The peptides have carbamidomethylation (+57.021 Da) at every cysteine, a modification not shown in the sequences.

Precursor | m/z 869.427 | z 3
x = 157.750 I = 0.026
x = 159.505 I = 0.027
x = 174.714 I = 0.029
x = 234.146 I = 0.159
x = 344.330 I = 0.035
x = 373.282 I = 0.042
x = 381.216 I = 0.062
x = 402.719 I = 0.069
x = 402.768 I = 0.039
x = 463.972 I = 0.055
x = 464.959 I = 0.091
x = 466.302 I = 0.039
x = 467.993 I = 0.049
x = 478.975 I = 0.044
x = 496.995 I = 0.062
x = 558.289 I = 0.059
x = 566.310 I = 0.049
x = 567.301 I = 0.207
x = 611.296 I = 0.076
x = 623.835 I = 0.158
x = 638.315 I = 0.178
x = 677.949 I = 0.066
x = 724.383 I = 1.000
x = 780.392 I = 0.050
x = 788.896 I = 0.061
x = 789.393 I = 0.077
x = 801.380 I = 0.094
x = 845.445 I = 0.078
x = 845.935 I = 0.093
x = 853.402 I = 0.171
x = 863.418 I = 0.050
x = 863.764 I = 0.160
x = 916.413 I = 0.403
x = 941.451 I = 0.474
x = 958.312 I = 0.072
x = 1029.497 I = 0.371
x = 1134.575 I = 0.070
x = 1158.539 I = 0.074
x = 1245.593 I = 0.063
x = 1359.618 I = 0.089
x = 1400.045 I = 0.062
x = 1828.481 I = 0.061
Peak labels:
mz,ion
234.146,y2 +SK
381.216,y3 +F
801.380,y7
916.413,y8 +D
1029.497,y9 +I
1359.618,y12 +DSQ
941.451,y17(2+)
611.296,b6
724.383,b7 +I
567.301,b11(2+)
623.835,b12(2+) +L
788.896,b15(2+) +DSQ
845.445,b16(2+) +I
558.289,b11-H2O(2+)
780.392,b15-NH3(2+)
863.418,p-NH3(3+)
638.315,internal PPSQLD
789.393,b15(2+) isotope
Rank 1: LMTGHAIPPSQLDSQIDDFTGFSK as its M+1 isotope, high, 90%
PTMs: none
Molecular formula: C115H177N29O38S
Monoisotopic mass: 2604.2530 Da
Explained intensity: 70%
Residues whose order the peaks leave open: L1-A6, P8-Q11, D13-Q15, D18-G21, S23-K24

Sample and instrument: This sample is of Homo sapiens origin. Proteins were digested with trypsin. Precursors were fragmented using HCD.